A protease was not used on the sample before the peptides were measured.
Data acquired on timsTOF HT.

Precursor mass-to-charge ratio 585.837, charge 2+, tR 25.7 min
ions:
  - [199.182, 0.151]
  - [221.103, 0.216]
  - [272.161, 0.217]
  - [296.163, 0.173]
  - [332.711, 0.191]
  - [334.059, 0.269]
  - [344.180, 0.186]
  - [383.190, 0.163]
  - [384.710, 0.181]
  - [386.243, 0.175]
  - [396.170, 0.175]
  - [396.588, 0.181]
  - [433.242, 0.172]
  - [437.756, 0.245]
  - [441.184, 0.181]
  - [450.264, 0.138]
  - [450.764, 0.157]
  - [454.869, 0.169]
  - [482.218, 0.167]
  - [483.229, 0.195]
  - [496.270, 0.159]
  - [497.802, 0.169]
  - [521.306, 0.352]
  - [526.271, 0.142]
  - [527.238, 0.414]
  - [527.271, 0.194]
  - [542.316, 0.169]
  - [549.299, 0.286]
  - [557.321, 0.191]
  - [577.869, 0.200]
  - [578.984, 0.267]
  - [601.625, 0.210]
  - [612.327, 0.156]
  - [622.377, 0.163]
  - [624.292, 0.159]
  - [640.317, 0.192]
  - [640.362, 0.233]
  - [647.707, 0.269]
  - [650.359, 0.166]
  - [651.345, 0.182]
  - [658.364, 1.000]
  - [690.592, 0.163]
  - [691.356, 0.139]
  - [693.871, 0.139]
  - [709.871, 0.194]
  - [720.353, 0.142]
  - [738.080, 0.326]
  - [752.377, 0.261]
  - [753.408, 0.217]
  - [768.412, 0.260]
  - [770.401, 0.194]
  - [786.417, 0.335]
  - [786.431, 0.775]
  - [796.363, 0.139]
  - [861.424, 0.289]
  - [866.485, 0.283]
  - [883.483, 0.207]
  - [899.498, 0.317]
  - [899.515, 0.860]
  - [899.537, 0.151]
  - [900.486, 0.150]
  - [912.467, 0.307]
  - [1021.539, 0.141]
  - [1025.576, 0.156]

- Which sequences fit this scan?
  SAILQHFNLK
How sure: 0.99

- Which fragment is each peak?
  521.306 -> y4+; 658.364 -> y5+; 786.431 -> y6+; 899.515 -> y7+; 450.264 -> y7++; 542.316 -> y9++; 272.161 -> b3+; 650.359 -> b6+; 496.270 -> b5-NH3+; 527.238 -> int QHFN; 450.764 -> y7++ isotope

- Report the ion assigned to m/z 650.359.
  You are looking at b6+ at m/z 650.359, which corresponds to the first 6 residues (SAILQH), charge 1+.

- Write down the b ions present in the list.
  b3 and b6.

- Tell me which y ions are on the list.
  y4, y5, y6, y7 and y9.

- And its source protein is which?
  Cytochrome P450 2E1 (Cyp2e1, Q05421), residues 452 to 461.